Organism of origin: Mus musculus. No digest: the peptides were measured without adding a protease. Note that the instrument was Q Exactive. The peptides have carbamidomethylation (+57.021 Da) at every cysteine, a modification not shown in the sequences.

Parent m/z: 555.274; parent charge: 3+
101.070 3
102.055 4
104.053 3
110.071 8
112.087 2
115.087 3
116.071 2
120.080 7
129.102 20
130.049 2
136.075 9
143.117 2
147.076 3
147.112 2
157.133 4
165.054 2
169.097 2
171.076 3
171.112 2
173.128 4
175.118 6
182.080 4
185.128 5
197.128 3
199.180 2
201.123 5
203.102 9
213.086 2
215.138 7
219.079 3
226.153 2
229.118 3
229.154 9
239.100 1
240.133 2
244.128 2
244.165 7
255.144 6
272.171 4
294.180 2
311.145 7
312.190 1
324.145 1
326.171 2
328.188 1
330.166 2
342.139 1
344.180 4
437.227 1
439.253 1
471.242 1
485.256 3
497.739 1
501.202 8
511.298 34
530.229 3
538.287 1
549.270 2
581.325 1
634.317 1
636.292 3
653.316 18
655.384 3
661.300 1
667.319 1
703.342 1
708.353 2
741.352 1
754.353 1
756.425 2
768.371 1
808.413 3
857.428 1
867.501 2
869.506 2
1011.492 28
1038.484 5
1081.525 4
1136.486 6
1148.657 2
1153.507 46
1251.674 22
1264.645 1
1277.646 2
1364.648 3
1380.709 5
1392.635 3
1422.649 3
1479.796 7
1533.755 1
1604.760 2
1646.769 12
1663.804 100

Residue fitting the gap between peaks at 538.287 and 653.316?
It works out to 115.029, which fits aspartate (D) (residue mass 115.027).

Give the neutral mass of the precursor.
1662.800 Da, from (m/z − 1.00728) × 3.

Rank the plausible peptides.
RMLHDNRDDPAAPR 0.99

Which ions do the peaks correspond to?
104.053 imm. M
110.071 imm. H
112.087 imm. R-NH3
175.118 y(1)
240.133 PAA internal
255.144 y(2)-NH3
272.171 y(2)
497.739 y(9)-NH3++
501.202 DNRD internal
511.298 y(5)
538.287 b(4)
549.270 precursor-H2O+++
636.292 b(5)-NH3
653.316 b(5)
661.300 b(11)++
741.352 y(7)
754.353 y(13)++
1011.492 y(9)
1038.484 b(8)
1136.486 b(9)-NH3
1153.507 b(9)
1364.648 a(12)
1392.635 b(12)
1663.804 precursor

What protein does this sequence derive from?
PDZ and LIM domain protein 3 (Pdlim3, O70209), residues 187 to 200.